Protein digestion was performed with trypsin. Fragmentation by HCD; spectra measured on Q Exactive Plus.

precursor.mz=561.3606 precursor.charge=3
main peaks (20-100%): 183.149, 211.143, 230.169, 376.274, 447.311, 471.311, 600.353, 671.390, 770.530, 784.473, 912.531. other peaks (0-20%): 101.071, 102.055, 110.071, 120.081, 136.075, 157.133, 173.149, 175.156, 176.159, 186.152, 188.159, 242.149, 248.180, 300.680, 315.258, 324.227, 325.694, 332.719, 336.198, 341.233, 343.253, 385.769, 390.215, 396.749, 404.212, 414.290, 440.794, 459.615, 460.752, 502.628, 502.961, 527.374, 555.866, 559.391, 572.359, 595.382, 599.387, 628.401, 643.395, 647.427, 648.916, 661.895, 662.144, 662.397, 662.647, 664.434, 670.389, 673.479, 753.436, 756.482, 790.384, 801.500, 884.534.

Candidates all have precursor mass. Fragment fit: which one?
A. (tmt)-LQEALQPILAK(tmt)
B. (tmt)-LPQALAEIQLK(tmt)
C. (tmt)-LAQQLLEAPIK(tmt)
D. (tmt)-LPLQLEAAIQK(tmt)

Candidate A, (tmt)-LQEALQPILAK(tmt).

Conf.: 90%
Peaks accounted for: 101.07 is Q immonium; 102.06 is E immonium; 183.15 is internal PI-28; 211.14 is internal PI; 230.17 is tag ion; 242.15 is internal LQ; 315.26 is a_1; 324.23 is internal PIL; 343.25 is b_1; 376.27 is y_1; 385.77 is y_5^2+; 447.31 is y_2; 471.31 is b_2; 572.36 is a_3; 600.35 is b_3; 643.40 is a_4; 661.90 is y_10-17^2+; 671.39 is b_4; 673.48 is y_4; 756.48 is a_5; 770.53 is y_5; 784.47 is b_5; 884.53 is a_6; 912.53 is b_6